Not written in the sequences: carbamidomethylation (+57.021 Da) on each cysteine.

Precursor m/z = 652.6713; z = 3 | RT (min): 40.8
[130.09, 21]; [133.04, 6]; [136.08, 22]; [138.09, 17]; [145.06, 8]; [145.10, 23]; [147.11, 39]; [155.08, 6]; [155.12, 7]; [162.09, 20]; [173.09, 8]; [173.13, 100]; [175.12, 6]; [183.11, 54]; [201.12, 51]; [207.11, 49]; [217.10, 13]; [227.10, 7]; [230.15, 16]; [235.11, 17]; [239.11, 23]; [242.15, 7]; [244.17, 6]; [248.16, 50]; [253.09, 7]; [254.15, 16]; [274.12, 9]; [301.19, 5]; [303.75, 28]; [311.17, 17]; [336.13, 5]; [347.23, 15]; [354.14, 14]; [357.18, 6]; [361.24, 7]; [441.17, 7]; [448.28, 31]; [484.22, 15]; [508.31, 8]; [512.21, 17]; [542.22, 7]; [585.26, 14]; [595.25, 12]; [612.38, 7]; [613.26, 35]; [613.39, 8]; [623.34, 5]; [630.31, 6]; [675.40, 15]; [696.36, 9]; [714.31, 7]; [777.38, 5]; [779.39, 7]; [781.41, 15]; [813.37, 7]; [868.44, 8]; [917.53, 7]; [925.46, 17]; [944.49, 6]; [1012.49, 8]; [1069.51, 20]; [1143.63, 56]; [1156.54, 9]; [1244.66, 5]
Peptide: VTASTDHTPELENLTVTK (confidence 99%)
Mods: none
Molecular formula: C83H138N22O32
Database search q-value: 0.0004
Protein: Tenascin (TNC, A0A3Q2HD92)
Position in protein: 1067-1084
Taxon: Equus caballus
Stretches of unproven order: V1-T2, A3-H7, P9-E10, L11-E12, N13-L14
What each peak is: 147.11 (y1), 248.16 (y2), 347.23 (y3), 448.28 (y4), 675.40 (y6), 917.53 (y8), 1143.63 (y10), 1244.66 (y11), 201.12 (b2), 813.37 (b8), 130.09 (y1-NH3), 230.15 (y2-H2O), 183.11 (b2-H2O), 254.15 (b3-H2O), 173.13 (a2), 244.17 (a3), 145.10 (int. TA-CO), 155.08 (int. TA-H2O), 173.09 (int. TA), 227.10 (int. PE), 239.11 (int. HT), 253.09 (int. DH), 336.13 (int. TDH-H2O), 354.14 (int. TDH), 357.18 (int. LEN), 441.17 (int. STDH), 696.36 (int. PELENL)

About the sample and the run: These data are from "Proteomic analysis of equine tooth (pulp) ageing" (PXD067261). The sample under study is from Equus caballus. Label-free proteomics of horse cheek tooth dental pulp to characterise protein changes with ageing and dental disease. Teeth came from mature adult, old healthy and diseased (apical infection) horses, with old healthy teeth as age-matched controls for disease. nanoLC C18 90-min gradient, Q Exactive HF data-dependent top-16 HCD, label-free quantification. Sample conditions: material: dental pulp of cheek tooth; extract: guanidine hydrochloride extract. Digest: trypsin. Source instrument: Q Exactive HF.